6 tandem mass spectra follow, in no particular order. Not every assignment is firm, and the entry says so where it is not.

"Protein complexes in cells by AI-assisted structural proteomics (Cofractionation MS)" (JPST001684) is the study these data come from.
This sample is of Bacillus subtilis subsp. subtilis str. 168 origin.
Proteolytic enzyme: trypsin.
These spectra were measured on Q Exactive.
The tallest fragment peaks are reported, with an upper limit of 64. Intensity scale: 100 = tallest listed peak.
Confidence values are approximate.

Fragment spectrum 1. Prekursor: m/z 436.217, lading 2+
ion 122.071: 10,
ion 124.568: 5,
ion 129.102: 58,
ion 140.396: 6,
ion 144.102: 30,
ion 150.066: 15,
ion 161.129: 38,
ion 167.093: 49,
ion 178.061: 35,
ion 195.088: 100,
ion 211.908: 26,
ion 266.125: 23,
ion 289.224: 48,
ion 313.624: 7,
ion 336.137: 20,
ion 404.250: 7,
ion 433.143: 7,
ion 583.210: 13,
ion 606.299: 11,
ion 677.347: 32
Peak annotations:
129.102,y1-18
167.093,a2
195.088,b2
266.125,b3
289.224,y2
404.250,y3
583.210,b6
677.347,y6
Top hit: GHASDDK[Methyl]K
Assignment confidence: favoured
Other possibilities: GHASDDKK[Methyl], outside chance
Same sequence; the site is what is uncertain.
Protein match: Small ribosomal subunit protein uS19 (rpsS, P21476); Protein's organism: Bacillus subtilis

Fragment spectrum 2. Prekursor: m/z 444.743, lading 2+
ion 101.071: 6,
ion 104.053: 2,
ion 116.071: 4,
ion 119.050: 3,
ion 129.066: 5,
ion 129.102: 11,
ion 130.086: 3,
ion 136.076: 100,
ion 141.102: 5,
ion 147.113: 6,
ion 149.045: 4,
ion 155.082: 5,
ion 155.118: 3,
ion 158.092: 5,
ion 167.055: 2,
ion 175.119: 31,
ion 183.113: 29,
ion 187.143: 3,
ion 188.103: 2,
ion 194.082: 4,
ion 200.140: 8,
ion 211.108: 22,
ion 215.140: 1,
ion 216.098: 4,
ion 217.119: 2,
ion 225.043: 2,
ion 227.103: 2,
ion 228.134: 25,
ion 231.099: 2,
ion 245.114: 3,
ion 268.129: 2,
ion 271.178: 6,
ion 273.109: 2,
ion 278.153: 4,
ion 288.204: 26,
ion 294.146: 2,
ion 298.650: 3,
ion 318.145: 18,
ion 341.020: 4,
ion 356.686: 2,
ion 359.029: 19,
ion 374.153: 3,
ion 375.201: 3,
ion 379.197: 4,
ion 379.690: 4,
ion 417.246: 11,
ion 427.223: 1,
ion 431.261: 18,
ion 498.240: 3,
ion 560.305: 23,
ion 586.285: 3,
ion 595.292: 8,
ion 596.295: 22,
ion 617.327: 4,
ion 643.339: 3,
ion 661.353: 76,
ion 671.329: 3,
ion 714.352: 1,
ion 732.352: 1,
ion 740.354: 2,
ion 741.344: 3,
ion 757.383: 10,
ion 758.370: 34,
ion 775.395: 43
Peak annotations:
158.092,y1-17
175.119,y1
188.103,int NT-28
200.140,a2
211.108,b2-17
216.098,int NT
228.134,b2
231.099,int TE
245.114,int EE[Methyl]-28
271.178,y2-17
273.109,int EE[Methyl]
288.204,y2
374.153,int TEE[Methyl]
379.197,y6-18(2+)
379.690,y6-17(2+)
431.261,y3
560.305,y4
643.339,y5-18
661.353,y5
757.383,y6-18
758.370,y6-17
775.395,y6
Top hit: LNTEE[Methyl]IR
Assignment confidence: uncertain
Other possibilities: LNTE[Methyl]EIR, uncertain
Same sequence; the site is what is uncertain.
Protein match: Glucose-6-phosphate 1-dehydrogenase (zwf, P54547); Protein's organism: Bacillus subtilis

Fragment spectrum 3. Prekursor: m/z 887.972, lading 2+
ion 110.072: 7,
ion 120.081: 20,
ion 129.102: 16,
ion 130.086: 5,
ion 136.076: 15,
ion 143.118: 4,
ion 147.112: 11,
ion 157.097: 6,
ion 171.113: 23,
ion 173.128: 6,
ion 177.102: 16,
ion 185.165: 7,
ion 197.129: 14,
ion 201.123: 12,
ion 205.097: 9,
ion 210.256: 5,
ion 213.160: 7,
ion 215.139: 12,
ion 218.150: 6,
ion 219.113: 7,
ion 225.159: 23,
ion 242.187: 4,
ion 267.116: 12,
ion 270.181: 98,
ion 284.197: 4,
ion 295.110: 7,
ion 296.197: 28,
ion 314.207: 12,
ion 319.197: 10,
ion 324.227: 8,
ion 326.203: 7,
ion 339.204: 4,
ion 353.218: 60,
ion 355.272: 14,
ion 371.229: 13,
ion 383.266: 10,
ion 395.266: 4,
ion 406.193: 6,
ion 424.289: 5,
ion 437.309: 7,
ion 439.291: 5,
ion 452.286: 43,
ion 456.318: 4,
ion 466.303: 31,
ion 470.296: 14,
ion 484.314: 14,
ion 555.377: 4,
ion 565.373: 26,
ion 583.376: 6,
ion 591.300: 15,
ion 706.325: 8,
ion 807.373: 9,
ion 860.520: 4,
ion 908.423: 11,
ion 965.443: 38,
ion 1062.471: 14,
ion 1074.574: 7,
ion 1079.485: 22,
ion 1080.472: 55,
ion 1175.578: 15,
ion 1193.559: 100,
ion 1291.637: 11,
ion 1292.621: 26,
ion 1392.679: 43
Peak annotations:
129.102,y1-18
130.086,y1-17
143.118,a2
147.112,y1
157.097,int GV
171.113,b2
185.165,int VL-28
197.129,int LT-18
201.123,y2-17
213.160,int VL
215.139,int LT
218.150,y2
242.187,a3
270.181,b3
296.197,int VLT-18
314.207,int VLT
319.197,y3
355.272,a4
371.229,int GVLT
383.266,b4
456.318,a5
466.303,b5-18
484.314,b5
565.373,b6-18
583.376,b6
591.300,y5
706.325,y6
807.373,y7
908.423,y8
965.443,y9
1079.485,y10
1291.637,y12
1392.679,y13
Top hit: IGVLTVLNGTTDEE[Methyl]TAK
Assignment confidence: uncertain
Other possibilities: IGVLTVLNGTTDE[Methyl]ETAK, uncertain
Same sequence; the site is what is uncertain.
Protein match: Elongation factor Ts (tsf, P80700); Protein's organism: Bacillus subtilis

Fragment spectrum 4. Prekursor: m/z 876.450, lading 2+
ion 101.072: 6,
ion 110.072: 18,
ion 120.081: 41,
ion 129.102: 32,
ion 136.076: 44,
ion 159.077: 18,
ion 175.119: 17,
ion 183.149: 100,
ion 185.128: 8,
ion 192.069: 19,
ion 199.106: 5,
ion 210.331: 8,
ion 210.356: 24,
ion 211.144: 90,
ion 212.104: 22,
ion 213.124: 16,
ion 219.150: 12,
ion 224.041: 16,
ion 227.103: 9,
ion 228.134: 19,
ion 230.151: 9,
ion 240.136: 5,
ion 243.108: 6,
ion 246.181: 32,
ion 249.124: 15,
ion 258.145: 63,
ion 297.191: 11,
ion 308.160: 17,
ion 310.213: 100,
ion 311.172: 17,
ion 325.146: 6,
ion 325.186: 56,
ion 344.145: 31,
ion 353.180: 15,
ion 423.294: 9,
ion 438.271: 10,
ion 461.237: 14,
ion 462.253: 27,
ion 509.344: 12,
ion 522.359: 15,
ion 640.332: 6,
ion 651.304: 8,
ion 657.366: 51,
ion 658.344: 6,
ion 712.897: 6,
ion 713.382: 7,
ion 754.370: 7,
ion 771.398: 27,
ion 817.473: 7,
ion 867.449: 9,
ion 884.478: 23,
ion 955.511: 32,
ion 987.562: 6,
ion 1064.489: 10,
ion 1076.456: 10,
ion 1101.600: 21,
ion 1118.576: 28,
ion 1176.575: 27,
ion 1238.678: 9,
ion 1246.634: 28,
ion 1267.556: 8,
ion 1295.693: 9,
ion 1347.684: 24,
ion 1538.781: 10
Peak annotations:
120.081,F immonium
129.102,y1-18
136.076,Y immonium
159.077,b2
230.151,a3
240.136,b3-18
258.145,b3
311.172,int NPV
325.186,int INP
461.237,y4
640.332,y6-17
657.366,y6
754.370,y7-17
771.398,y7
867.449,p-18(2+)
884.478,y8
955.511,y9
1118.576,y10
1246.634,y12
1347.684,y13
Top hit: TGVFTGAYAINPVNGE[Methyl]K
Assignment confidence: probable
Molecular formula: C79H122N20O25; Matched intensity: 39%; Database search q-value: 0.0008; Protein match: Leucine--tRNA ligase (leuS, P36430); Protein's organism: Bacillus subtilis; Order taken from the database: T1-G2, G6-A7, P12-V13, N14-K17

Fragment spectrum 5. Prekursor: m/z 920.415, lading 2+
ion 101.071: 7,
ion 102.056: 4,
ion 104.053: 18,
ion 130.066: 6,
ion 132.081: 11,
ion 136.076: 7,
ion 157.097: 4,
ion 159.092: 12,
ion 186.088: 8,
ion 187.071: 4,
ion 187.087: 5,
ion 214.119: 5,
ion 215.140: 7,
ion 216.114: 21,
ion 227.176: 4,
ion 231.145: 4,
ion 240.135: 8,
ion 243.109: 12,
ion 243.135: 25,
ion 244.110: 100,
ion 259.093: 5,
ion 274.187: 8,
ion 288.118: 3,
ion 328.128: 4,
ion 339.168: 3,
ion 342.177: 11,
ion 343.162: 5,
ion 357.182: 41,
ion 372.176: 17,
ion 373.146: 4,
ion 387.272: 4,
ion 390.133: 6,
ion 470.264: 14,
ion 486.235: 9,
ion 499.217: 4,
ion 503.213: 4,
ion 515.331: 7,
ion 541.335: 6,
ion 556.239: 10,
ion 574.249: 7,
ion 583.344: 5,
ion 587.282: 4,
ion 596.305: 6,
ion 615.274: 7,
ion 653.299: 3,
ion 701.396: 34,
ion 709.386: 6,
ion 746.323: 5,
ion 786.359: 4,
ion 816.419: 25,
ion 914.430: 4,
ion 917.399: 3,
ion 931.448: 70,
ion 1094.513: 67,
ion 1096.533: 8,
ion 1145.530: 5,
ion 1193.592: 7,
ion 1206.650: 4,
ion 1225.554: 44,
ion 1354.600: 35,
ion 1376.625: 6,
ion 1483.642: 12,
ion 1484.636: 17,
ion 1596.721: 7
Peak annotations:
101.071,Q immonium
102.056,E immonium
104.053,M immonium
136.076,Y immonium
159.092,W immonium
187.071,int GE
215.140,int LE-28
216.114,a2
243.135,int LE
244.110,b2
259.093,int EE
274.187,y2
372.176,int LEE
387.272,y3
390.133,int EEM
470.264,int EQLV
486.235,b4
515.331,y4
587.282,a5
615.274,b5
701.396,y6
746.323,b6
816.419,y7
914.430,y8-17
931.448,y8
1094.513,y9
1225.554,y10
1354.600,y11
1483.642,y12
1484.636,y12 M+1
1596.721,y13
Top hit: GWLEEMYN[Deamidated]DGEQLVR
Assignment confidence: secure
Molecular formula: C80H118N20O28S; Matched intensity: 73%; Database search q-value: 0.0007; Protein match: Sporulation-control protein spo0M (spo0M, P71088); Protein's organism: Bacillus subtilis; Order taken from the database: G1-W2, G10-E11, V14-R15

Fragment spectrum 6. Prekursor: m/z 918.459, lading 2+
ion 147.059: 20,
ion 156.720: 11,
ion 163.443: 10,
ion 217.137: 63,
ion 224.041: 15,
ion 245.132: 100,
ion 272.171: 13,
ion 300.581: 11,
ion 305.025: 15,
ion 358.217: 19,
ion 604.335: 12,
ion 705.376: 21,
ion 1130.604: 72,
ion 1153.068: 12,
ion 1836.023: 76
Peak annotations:
217.137,a2
245.132,b2
358.217,b3
604.335,y5
705.376,y6
1130.604,y10
Top hit: MLIC[+71.0371]C[+71.0371]PTNITSVE[+14.0157]QK
Assignment confidence: outside chance